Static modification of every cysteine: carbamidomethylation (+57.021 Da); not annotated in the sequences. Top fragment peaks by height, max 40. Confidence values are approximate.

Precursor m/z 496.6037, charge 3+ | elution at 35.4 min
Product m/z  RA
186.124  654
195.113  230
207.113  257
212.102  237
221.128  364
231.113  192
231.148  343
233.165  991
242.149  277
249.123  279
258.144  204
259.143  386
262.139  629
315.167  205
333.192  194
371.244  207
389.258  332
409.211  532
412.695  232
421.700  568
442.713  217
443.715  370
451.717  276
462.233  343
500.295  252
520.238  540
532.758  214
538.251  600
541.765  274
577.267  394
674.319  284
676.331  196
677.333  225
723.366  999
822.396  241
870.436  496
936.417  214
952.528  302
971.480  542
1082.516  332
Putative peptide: KFIQTFGKEFDK
Confidence: confident, 99%
Runners-up: none in contention
Formula: C71H106N16O19
Error: +4.9 ppm
Matched intensity: 59%
Protein's organism: Homo sapiens
Neutral mass: 1486.789 Da
Order taken from the database: K1-I3, G7-K8, D11-K12
Annotation: y2 (262.139); y3 (409.211); y4 (538.251); y6 (723.366); y7 (870.436); y8 (971.480); b3 (389.258); y4-H2O (520.238); y9-NH3 (1082.516); y9-NH3(2+) (541.765); b2-NH3 (259.143); b3-H2O (371.244); b3-H2O(2+) (186.124); int TF-CO (221.128); int TF-H2O (231.113); int IQ (242.149); int TF (249.123); int KE (258.144); int GKE (315.167); int FGK (333.192); int FGKE (462.233)

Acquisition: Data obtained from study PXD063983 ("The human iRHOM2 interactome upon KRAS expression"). Sampled organism(s): Homo sapiens. Sample details: material: cells (anti-HA immunoprecipitate); genotype: HA-iRhom2 wild type; treatment: KRAS G12V expression; medium: DMEM high glucose with 10% FBS; extract: anti-HA pull-down, on-bead tryptic digest. Digestion was done with trypsin. Fragmentation by HCD; spectra measured on Q Exactive.